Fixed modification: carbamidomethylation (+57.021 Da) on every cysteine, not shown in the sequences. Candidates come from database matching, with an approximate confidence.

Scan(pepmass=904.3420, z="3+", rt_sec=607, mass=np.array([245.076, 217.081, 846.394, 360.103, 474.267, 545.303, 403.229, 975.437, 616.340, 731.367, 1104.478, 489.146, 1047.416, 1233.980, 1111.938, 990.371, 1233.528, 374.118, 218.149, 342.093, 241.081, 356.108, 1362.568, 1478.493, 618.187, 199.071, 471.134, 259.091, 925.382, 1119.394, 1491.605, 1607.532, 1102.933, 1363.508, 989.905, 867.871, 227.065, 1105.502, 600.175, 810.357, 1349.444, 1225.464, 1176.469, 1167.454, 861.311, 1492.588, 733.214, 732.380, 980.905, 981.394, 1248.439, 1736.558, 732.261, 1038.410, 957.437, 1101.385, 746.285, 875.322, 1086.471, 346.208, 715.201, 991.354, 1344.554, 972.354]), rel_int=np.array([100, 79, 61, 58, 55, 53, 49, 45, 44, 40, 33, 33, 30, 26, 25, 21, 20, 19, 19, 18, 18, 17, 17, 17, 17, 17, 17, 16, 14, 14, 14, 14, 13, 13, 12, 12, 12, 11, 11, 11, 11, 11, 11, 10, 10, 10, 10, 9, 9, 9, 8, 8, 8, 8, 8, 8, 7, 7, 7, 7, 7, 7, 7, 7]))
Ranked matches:
1. DEDEEDEDDKEEEEEDDAAAGQAK (near certain, 99%)
Molecular formula: C104H155N27O58
Calculated mass: 2710.0009 Da
Share of listed intensity explained: 86%
Bonds covered: 21 of 23
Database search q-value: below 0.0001
Precursor neutral mass: 2710.004 Da
Residues the ladder does not order: D1-E2, A23-K24
Fragment matches:
m/z 218.149: y2
m/z 346.208: y3
m/z 403.229: y4
m/z 474.267: y5
m/z 545.303: y6
m/z 616.340: y7
m/z 731.367: y8
m/z 846.394: y9
m/z 975.437: y10
m/z 1104.478: y11
m/z 1233.528: y12
m/z 1362.568: y13
m/z 1491.605: y14
m/z 810.357: y15^2
m/z 867.871: y16^2
m/z 925.382: y17^2
m/z 989.905: y18^2
m/z 1047.416: y19^2
m/z 1111.938: y20^2
m/z 1233.980: y22^2
m/z 245.076: b2
m/z 360.103: b3
m/z 489.146: b4
m/z 618.187: b5
m/z 733.214: b6
m/z 1349.444: b11
m/z 1478.493: b12
m/z 1607.532: b13
m/z 1086.471: y11-H2O
m/z 1344.554: y13-H2O
m/z 980.905: y18-H2O^2
m/z 981.394: y18-NH3^2
m/z 1038.410: y19-H2O^2
m/z 1102.933: y20-H2O^2
m/z 1167.454: y21-H2O^2
m/z 1225.464: y22-NH3^2
m/z 227.065: b2-H2O
m/z 342.093: b3-H2O
m/z 471.134: b4-H2O
m/z 600.175: b5-H2O
m/z 715.201: b6-H2O
m/z 217.081: a2
m/z 241.081: internal EE-H2O
m/z 259.091: internal EE
m/z 356.108: internal EDE-H2O
m/z 374.118: internal EDE

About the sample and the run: The sample derives from Canis lupus lupus. Sample conditions: material: periodontal ligament stem cells. Enzyme: trypsin. Instrument for these spectra: Q Exactive.